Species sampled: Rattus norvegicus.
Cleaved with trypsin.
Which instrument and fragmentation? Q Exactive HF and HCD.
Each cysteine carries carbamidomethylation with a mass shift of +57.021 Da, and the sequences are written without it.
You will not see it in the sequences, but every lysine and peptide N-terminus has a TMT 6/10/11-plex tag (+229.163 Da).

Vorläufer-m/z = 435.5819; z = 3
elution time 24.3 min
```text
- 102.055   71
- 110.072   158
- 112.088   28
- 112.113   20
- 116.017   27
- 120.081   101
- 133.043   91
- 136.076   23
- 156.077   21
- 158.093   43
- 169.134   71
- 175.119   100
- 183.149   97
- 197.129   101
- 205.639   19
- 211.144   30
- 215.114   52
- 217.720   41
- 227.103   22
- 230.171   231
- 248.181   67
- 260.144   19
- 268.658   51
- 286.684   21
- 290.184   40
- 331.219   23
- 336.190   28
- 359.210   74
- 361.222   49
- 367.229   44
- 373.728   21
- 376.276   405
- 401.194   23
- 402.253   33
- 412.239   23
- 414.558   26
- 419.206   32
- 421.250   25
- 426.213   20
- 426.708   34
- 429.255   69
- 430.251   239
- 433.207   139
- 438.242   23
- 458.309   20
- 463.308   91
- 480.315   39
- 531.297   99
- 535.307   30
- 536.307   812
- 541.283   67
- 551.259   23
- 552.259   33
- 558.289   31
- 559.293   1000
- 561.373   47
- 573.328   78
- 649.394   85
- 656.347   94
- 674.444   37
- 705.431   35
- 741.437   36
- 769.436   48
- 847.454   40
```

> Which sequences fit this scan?
EAEPLCK
ID confidence: high

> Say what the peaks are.
y1 +K = 376.276 | y2 +C = 536.307 | y2²⁺ = 268.658 | y3 +L = 649.394 | y4²⁺ +P = 373.728 | y5²⁺ +E = 438.242 | b1 +E = 359.210 | b2 +A = 430.251 | b3 +E = 559.293 | b4 +P = 656.347 | b5 +L = 769.436 | y2-NH3²⁺ = 260.144 | b2-H2O = 412.239 | b3-H2O = 541.283 | a1 = 331.219 | a2 = 402.253 | a3 = 531.297 | a5 = 741.437 | int. PL-CO = 183.149 | int. PL = 211.144 | int. EP = 227.103 | Imm-E = 102.055 | Imm-C(cam) = 133.043 | whole tag = 230.171

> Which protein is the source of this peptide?
Kinesin light chain 1 (Klc1, P37285), residues 315 to 321; number of other genes with the same peptide: 2.